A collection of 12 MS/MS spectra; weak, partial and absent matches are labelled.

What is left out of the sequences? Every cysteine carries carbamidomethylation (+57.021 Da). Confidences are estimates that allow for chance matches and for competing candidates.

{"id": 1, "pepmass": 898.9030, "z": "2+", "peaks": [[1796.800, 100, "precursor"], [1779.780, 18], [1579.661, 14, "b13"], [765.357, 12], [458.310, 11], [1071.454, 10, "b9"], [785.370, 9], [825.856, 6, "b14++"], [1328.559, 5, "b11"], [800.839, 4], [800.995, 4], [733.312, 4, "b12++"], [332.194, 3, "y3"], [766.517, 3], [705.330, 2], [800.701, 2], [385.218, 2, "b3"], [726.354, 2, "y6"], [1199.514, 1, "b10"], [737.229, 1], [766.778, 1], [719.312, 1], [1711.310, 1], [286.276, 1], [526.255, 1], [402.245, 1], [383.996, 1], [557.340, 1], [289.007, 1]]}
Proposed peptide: LRDNPECADQEHNAK (confident)
Chemical formula: C71H113N25O28S
Bonds covered: 7 of 14
Order not shown by the fragments: L1-D3, N4-D9

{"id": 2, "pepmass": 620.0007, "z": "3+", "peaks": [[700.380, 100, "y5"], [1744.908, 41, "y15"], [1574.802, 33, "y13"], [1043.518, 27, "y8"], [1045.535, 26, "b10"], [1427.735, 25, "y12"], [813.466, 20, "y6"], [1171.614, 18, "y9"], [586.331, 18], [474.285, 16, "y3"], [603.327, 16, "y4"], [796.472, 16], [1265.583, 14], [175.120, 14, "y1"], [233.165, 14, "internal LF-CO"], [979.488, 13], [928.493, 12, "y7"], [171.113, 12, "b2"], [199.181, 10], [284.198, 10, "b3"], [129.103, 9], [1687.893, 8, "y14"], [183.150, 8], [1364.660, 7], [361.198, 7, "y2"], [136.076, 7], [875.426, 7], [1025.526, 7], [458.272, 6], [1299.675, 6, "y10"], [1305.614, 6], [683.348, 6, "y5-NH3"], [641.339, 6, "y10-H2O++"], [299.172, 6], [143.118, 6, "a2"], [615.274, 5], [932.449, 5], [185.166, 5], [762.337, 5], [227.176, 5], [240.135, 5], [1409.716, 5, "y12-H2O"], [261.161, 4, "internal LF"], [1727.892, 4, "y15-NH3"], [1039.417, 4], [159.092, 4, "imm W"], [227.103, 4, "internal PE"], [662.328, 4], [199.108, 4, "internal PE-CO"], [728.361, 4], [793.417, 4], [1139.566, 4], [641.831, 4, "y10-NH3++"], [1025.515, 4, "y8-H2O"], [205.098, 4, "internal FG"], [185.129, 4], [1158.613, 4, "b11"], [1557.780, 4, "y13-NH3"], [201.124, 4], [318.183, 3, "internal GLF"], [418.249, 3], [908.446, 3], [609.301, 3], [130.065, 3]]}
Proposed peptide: IGLFGAQKDDLPEIWR (confident)
Chemical formula: C86H132N22O24
Bonds covered: 14 of 15
Order not shown by the fragments: G5-A6

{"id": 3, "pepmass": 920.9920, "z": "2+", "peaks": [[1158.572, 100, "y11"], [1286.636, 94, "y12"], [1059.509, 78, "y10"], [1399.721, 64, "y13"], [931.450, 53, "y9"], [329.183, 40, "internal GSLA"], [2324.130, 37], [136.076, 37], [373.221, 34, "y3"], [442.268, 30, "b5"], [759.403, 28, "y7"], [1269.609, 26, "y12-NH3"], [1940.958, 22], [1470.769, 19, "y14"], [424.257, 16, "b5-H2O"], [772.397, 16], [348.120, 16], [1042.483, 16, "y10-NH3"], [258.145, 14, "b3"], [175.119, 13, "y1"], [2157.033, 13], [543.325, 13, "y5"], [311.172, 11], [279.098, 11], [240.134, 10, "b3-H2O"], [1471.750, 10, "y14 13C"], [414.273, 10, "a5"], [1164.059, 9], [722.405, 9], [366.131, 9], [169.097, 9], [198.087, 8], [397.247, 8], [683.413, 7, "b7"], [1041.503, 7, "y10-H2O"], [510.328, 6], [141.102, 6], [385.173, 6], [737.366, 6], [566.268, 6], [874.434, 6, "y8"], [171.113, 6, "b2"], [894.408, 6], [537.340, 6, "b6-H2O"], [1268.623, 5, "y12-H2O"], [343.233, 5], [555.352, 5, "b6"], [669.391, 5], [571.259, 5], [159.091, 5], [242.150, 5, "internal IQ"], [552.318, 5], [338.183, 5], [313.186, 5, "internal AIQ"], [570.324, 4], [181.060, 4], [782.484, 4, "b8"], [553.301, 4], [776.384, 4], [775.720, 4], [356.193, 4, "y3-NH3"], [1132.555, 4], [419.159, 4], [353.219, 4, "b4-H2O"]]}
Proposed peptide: IGSLAIQVQGDSEGLPTR (confident)
Chemical formula: C78H133N23O28
Bonds covered: 13 of 17
Order not shown by the fragments: I1-G2, S12-E13, G14-L15, P16-T17

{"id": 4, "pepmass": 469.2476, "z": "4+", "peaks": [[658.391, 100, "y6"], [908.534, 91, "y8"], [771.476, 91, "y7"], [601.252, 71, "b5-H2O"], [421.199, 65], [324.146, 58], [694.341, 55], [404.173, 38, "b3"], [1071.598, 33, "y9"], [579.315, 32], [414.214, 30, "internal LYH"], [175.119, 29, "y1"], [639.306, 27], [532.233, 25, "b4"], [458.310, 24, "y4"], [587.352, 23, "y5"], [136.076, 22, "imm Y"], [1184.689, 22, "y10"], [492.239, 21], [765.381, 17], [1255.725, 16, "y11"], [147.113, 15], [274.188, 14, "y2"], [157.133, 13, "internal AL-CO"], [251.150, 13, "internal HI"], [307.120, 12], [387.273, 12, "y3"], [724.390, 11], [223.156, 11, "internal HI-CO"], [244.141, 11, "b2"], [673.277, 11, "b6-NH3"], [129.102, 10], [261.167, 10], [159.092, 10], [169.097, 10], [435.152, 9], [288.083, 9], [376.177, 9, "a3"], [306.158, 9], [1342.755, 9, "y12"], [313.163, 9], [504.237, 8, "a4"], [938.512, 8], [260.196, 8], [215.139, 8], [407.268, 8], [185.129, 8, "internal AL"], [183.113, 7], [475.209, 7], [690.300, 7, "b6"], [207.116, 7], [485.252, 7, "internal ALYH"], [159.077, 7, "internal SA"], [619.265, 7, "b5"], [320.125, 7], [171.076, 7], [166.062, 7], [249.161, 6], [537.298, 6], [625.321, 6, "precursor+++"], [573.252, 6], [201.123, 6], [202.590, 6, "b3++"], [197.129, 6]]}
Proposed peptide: RSCQSALYHIAEALVR (confident)
Chemical formula: C80H132N26O24S
Bonds covered: 14 of 15
Order not shown by the fragments: R1-S2

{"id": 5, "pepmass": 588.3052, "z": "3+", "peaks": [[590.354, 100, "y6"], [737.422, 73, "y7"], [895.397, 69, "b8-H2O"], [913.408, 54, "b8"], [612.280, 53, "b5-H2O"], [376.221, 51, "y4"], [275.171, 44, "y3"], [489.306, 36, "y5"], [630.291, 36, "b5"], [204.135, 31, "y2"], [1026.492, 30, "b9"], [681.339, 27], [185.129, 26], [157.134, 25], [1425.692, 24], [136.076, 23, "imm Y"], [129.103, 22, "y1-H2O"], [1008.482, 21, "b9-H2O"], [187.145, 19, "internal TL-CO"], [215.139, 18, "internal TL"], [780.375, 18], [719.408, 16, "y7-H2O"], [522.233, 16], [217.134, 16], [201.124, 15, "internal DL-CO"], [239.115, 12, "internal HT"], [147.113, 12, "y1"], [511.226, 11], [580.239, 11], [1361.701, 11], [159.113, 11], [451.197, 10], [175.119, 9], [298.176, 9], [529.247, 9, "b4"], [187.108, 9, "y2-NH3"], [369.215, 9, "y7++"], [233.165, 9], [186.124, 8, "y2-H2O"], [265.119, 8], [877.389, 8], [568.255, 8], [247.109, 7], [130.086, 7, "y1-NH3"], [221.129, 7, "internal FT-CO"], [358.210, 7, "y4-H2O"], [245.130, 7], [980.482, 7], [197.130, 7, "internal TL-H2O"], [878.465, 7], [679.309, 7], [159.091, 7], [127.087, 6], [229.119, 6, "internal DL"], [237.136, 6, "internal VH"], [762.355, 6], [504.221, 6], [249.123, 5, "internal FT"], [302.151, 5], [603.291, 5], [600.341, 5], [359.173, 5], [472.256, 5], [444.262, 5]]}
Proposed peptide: EYVHTPADLFTLTAGK (confident)
Chemical formula: C81H123N19O25
Bonds covered: 10 of 15
Order not shown by the fragments: E1-H4, P6-D8

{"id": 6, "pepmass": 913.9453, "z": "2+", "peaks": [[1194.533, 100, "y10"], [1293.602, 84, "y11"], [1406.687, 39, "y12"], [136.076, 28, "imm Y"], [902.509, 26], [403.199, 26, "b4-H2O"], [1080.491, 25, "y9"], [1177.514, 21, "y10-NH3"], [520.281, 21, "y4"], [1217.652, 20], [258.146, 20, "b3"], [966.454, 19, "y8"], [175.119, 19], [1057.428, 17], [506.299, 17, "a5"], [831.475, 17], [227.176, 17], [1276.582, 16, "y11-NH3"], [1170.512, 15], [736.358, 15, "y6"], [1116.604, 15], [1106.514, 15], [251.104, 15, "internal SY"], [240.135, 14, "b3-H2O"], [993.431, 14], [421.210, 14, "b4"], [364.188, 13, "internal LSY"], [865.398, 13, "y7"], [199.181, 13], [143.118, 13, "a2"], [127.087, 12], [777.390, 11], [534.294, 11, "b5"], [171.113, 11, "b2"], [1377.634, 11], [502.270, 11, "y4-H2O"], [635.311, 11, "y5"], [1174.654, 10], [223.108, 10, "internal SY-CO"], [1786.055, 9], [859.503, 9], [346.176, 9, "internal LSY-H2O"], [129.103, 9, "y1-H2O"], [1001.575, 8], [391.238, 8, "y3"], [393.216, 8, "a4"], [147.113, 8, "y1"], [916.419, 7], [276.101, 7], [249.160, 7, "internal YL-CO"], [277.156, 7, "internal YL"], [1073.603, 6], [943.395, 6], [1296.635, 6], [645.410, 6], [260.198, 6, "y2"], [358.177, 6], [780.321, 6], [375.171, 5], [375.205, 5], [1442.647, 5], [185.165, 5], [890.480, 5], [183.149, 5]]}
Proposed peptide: GLSYLVNNTETDEMLK (possible) / GLSYIVNNTETDEMLK (possible)
These differ only by I and L, which have the same mass.

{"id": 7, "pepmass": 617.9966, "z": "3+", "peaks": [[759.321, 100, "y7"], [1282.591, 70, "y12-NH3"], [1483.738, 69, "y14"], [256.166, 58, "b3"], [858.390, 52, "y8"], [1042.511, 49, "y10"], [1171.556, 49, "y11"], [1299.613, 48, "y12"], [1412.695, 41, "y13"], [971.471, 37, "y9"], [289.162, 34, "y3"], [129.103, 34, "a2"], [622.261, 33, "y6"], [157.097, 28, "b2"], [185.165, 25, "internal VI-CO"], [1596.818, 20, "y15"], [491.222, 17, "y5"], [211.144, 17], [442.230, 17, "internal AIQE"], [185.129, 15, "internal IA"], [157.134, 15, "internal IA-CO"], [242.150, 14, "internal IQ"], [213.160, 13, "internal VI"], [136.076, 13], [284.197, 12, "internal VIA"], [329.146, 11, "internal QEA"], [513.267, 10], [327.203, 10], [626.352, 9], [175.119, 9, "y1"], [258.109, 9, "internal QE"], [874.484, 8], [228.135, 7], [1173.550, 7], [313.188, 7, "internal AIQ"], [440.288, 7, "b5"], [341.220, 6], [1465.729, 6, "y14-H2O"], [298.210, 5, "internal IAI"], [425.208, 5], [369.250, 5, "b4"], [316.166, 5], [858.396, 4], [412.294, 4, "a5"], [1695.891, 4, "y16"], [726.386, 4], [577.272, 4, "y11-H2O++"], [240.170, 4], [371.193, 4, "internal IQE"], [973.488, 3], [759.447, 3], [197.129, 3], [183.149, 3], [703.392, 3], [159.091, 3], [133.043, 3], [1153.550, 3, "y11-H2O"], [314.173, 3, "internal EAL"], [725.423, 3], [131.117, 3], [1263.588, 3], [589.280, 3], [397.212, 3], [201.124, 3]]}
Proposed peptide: GVVIAIQEALVHMSDGGR (confident)
Chemical formula: C79H134N24O25S
Bonds covered: 14 of 17
Order not shown by the fragments: G1-V2, S14-D15

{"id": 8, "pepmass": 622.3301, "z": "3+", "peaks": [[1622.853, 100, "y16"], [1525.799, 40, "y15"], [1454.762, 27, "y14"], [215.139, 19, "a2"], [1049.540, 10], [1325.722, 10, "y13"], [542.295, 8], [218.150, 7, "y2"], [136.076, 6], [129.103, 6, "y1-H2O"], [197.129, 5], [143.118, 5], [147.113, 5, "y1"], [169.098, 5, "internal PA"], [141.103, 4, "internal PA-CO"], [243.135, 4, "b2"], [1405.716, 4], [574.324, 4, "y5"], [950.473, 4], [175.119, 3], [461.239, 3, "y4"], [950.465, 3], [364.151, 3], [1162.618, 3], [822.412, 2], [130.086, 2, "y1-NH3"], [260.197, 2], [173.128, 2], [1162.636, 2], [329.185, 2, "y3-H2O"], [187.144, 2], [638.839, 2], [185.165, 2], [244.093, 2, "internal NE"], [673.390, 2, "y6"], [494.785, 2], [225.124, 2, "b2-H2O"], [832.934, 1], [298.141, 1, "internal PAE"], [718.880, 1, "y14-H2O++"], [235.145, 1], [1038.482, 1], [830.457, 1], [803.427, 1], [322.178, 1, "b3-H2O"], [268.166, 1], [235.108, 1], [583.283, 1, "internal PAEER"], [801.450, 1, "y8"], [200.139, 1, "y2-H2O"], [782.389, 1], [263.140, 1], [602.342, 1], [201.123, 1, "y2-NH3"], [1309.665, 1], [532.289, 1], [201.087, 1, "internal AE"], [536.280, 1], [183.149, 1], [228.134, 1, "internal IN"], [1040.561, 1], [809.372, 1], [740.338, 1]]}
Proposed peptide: ELPAEERPAAGAVINEAK (confident)
Chemical formula: C80H133N23O28
Bonds covered: 10 of 17
Order not shown by the fragments: E1-L2, E6-A10, G11-A12, N15-E16

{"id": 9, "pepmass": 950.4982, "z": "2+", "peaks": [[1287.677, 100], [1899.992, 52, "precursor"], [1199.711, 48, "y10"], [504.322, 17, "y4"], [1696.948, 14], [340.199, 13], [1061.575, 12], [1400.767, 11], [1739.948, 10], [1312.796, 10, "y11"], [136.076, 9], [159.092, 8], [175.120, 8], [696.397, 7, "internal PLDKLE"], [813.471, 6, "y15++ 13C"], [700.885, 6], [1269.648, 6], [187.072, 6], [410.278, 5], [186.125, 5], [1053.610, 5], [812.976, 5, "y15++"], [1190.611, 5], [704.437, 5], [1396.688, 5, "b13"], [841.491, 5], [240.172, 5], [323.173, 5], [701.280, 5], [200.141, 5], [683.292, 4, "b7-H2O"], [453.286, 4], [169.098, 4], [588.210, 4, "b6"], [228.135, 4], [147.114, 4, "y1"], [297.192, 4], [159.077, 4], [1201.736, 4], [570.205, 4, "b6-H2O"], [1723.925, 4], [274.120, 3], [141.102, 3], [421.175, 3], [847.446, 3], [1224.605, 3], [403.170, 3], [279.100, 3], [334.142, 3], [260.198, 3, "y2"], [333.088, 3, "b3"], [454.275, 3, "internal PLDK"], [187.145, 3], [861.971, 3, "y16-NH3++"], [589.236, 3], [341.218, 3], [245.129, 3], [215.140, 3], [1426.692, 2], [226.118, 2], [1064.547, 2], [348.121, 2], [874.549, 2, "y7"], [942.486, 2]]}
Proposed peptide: CDGPSALPLDKLEPFLK (confident)
Chemical formula: C86H138N20O26S
Bonds covered: 8 of 16
Order not shown by the fragments: C1-D2, P4-A6, P8-D10, K11-E13, P14-F15

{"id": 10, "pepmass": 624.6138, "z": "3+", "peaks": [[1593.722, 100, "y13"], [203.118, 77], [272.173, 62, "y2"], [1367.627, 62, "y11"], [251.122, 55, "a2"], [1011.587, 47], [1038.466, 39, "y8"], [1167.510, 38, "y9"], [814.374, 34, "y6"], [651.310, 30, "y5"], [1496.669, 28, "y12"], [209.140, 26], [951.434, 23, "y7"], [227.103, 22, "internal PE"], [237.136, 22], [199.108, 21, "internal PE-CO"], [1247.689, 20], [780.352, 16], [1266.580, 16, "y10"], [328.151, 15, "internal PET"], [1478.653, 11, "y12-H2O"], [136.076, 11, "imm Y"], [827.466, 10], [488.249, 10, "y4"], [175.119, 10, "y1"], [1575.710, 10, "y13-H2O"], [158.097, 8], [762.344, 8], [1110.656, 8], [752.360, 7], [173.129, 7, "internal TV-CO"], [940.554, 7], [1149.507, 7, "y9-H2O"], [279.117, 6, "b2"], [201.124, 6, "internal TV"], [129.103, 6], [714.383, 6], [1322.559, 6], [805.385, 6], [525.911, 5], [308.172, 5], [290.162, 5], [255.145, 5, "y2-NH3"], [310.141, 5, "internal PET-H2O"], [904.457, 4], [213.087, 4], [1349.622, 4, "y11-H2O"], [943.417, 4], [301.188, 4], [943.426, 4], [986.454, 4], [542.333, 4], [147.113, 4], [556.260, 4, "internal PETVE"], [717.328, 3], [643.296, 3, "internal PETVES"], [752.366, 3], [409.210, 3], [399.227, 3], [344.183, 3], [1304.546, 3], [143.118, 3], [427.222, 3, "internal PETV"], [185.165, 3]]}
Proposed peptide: FMPETVESHYYSEPR (confident)
Chemical formula: C84H118N20O27S
Bonds covered: 12 of 14
Order not shown by the fragments: F1-M2, S12-E13

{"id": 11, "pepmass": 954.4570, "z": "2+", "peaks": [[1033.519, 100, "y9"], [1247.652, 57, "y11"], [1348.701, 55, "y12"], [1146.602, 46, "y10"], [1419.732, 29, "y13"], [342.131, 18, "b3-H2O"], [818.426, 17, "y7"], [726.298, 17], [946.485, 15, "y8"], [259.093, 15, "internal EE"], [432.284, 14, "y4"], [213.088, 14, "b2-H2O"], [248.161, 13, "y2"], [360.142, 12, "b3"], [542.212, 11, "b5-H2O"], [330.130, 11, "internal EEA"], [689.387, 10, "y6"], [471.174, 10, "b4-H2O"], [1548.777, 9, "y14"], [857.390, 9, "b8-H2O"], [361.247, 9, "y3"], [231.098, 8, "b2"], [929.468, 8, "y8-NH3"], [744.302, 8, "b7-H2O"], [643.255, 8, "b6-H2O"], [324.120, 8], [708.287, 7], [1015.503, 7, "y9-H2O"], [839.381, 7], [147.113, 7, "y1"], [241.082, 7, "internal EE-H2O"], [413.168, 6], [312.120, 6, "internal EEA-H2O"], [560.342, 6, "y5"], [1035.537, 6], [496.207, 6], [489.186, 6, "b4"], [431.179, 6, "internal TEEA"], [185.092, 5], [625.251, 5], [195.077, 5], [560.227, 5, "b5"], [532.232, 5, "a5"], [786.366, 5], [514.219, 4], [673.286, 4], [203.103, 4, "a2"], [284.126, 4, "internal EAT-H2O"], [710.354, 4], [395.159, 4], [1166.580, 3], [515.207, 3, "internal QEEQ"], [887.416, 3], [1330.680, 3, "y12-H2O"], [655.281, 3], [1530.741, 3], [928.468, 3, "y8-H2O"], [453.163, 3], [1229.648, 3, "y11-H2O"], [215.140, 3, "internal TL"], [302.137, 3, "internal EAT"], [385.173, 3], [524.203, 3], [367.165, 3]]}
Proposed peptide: ETEEATTLSQEEQALTK (confident)
Chemical formula: C78H130N20O35
Bonds covered: 15 of 16
Order not shown by the fragments: E1-T2

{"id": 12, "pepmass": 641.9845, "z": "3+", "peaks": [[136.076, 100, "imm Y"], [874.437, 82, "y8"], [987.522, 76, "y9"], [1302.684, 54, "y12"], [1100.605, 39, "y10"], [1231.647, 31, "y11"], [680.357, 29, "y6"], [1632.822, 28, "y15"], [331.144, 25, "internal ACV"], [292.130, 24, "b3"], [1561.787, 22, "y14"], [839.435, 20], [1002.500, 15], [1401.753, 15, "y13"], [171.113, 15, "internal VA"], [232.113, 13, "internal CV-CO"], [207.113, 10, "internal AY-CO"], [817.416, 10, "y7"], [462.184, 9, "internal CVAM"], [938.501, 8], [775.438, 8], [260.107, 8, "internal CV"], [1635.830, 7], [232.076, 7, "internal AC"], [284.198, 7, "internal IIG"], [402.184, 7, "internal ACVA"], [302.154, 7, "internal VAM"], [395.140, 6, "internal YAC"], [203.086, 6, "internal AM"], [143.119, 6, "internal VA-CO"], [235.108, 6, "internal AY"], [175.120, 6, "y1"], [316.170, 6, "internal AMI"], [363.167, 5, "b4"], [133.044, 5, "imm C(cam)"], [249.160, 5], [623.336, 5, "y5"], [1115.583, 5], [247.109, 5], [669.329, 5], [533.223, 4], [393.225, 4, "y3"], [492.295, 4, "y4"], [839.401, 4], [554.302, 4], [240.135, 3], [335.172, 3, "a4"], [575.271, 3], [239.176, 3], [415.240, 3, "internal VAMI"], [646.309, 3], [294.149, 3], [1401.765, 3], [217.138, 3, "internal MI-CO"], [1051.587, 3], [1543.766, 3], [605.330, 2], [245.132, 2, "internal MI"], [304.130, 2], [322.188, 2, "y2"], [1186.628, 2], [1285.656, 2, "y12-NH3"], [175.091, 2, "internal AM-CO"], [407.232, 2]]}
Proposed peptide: GAYACVAMIIGHGMVAFR (confident)
Chemical formula: C85H134N24O21S3
Bonds covered: 15 of 17
Order not shown by the fragments: G1-Y3

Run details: The sample comes from Enterobacter cloacae. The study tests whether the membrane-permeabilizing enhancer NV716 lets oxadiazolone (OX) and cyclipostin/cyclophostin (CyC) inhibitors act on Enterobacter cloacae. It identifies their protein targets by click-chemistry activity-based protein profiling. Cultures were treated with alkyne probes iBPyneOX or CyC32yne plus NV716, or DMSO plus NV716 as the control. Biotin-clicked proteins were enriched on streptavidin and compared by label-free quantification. The digesting enzyme was trypsin. Run on Q Exactive Plus. Multiply charged fragments may be listed at their singly charged m/z, since the data were charge-deconvoluted.